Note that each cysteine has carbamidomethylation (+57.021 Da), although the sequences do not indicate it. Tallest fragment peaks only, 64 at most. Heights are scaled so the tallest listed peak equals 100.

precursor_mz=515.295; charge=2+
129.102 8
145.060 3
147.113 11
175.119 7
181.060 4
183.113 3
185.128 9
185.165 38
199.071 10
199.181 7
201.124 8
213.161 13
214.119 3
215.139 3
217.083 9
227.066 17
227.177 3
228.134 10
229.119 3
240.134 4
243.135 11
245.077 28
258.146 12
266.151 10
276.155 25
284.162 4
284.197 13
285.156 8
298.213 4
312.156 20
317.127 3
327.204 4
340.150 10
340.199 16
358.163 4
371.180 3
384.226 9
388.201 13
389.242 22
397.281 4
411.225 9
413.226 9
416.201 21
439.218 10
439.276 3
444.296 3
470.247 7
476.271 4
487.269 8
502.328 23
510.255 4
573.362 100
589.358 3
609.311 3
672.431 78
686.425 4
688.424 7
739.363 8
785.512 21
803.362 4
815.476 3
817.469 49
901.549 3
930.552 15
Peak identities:
m/z 573.362: y5
m/z 672.431: y6
m/z 185.165: IV-CO internal
m/z 245.077: b2
m/z 276.155: y2
m/z 502.328: y4
m/z 389.242: y3
m/z 785.512: y7
m/z 227.066: b2-H2O
m/z 213.161: IV internal
m/z 284.197: IVA internal
m/z 258.146: y2-H2O
m/z 147.113: y1
m/z 243.135: IE internal
m/z 340.150: b3-H2O
m/z 439.218: b4-H2O
m/z 217.083: a2
m/z 185.128: AL internal
m/z 201.124: DI-CO internal
m/z 129.102: y1-H2O
m/z 199.181: LI-CO internal
m/z 510.255: b5-H2O
m/z 358.163: b3
m/z 397.281: IVAL internal
m/z 298.213: ALI internal
m/z 227.177: LI internal
m/z 215.139: IE-CO internal
m/z 229.119: DI internal
Plausible peptides:
* EDIVALIEK - 99%
Elemental formula: C46H80N10O16 | Matched intensity: 63% | Bond coverage: 7 of 8 | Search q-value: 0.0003 | Neutral mass: 1028.575 Da

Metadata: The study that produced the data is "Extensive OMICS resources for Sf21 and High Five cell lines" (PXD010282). The study covers Spodoptera frugiperda and Trichoplusia ni. The digest was prepared with trypsin. These are deconvoluted peaks, so an ion of higher charge, the precursor included, can appear at its 1+ m/z.